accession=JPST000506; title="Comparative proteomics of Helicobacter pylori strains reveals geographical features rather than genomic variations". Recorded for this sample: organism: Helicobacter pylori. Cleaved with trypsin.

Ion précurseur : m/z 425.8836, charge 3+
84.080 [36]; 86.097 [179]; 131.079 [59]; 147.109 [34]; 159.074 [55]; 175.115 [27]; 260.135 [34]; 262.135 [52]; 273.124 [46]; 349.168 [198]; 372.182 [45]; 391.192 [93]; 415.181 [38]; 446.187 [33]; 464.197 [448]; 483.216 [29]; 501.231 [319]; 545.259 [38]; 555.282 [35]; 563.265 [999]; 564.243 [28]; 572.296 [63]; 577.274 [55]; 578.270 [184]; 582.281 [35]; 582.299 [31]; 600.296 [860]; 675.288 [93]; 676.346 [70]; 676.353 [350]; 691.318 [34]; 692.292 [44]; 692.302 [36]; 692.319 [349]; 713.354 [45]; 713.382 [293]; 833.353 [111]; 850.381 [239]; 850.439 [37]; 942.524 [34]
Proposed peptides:
* [Carbamidomethyl]-KADEVIVDSDK	55%
* K[Carbamidomethyl]ADEVIVDSDK	10%
* KAD[Carbamidomethyl]EVIVDSDK	5%
* other	30%
Positional isomers that this scan does not fully resolve.
Measured neutral mass: 1274.629 Da
Peak labels, assuming the first: 84.080 (imm K-NH3), 86.097 (imm L/I), 262.135 (y2), 349.168 (y3), 372.182 (b3), 415.181 (internal ADEV), 446.187 (y4-H2O), 464.197 (y4), 483.216 (b4-H2O), 501.231 (b4), 545.259 (y5-H2O), 563.265 (y5), 582.281 (b5-H2O), 600.296 (b5), 676.353 (y6), 713.382 (b6)